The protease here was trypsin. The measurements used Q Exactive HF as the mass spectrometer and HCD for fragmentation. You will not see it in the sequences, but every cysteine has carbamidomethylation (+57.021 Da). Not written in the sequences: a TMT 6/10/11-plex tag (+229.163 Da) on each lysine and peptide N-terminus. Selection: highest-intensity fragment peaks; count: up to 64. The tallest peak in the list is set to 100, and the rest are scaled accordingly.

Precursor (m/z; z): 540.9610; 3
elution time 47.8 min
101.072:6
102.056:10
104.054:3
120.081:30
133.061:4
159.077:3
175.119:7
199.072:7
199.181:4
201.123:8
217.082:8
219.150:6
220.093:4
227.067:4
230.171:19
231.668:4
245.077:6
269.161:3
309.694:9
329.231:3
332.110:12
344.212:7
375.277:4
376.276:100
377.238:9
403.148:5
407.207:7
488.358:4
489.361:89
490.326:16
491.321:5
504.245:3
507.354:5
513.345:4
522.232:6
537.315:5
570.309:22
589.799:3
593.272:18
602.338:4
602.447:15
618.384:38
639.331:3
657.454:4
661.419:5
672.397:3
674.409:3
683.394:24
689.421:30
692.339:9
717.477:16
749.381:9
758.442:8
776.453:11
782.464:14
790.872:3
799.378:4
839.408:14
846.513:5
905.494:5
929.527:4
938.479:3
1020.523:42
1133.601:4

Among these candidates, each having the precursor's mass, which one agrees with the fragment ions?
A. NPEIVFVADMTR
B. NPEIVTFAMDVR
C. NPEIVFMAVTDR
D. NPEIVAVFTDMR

Best fit: A
Matched ions (b and y): 13 for A, 8 for B, 10 for C and 9 for D.

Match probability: 0.99
Annotation: E immonium (102.056), M immonium (104.054), F immonium (120.081), y1 (175.119), whole tag (230.171), b1 (344.212), y3 (407.207), y4 (522.232), b3 (570.309), y5 (593.272), y11^2+ (639.331), b4 (683.394), y6 (692.339), b5 (782.464), y7 (839.408), b6 (929.527), y8 (938.479)